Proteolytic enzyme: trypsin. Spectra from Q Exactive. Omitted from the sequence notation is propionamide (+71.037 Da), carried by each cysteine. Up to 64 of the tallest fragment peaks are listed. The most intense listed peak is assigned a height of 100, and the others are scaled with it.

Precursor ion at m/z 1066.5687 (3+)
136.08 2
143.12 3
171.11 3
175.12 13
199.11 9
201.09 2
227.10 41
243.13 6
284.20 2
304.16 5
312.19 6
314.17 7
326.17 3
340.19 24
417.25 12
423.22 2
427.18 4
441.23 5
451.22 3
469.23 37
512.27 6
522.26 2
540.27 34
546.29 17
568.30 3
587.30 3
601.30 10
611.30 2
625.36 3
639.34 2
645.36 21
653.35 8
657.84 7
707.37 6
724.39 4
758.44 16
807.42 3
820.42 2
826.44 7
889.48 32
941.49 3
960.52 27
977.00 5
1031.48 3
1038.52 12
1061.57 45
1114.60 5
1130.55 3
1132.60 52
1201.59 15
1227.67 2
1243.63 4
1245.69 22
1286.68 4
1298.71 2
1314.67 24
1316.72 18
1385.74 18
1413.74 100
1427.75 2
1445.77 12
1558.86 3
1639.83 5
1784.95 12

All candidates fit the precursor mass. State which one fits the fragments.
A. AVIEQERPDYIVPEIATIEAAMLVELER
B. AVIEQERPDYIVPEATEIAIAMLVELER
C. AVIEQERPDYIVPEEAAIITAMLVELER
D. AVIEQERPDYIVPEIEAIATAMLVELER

D
The matched b and y ions number 23 for A, 22 for B, 23 for C and 29 for D.

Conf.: confident, 99%
Assigned peaks:
m/z 175.12: y1 +R
m/z 304.16: y2 +E
m/z 417.25: y3 +L
m/z 546.29: y4 +E
m/z 645.36: y5 +V
m/z 758.44: y6 +L
m/z 889.48: y7 +M
m/z 960.52: y8 +A
m/z 1061.57: y9 +T
m/z 1132.60: y10 +A
m/z 1245.69: y11 +I
m/z 1316.72: y12 +A
m/z 1445.77: y13 +E
m/z 1558.86: y14 +I
m/z 1784.95: y16 +PE
m/z 171.11: b2 +AV
m/z 284.20: b3 +I
m/z 826.44: b7
m/z 1038.52: b9 +PD
m/z 1201.59: b10 +Y
m/z 601.30: b10²⁺
m/z 1314.67: b11 +I
m/z 657.84: b11²⁺
m/z 1413.74: b12 +V
m/z 707.37: b12²⁺
m/z 1639.83: b14 +PE
m/z 820.42: b14²⁺
m/z 941.49: b16²⁺ +IE
m/z 977.00: b17²⁺ +A
m/z 1114.60: y10-H2O
m/z 1227.67: y11-H2O
m/z 1298.71: y12-H2O
m/z 1427.75: y13-H2O
m/z 143.12: a2
m/z 1286.68: a11
m/z 1385.74: a12
m/z 199.11: int PE-CO
m/z 201.09: int EA
m/z 227.10: int PE
m/z 243.13: int IE
m/z 314.17: int IEA
m/z 326.17: int VPE
m/z 340.19: int PEI
m/z 469.23: int PEIE
m/z 540.27: int PEIEA
m/z 653.35: int PEIEAI
m/z 136.08: imm. Y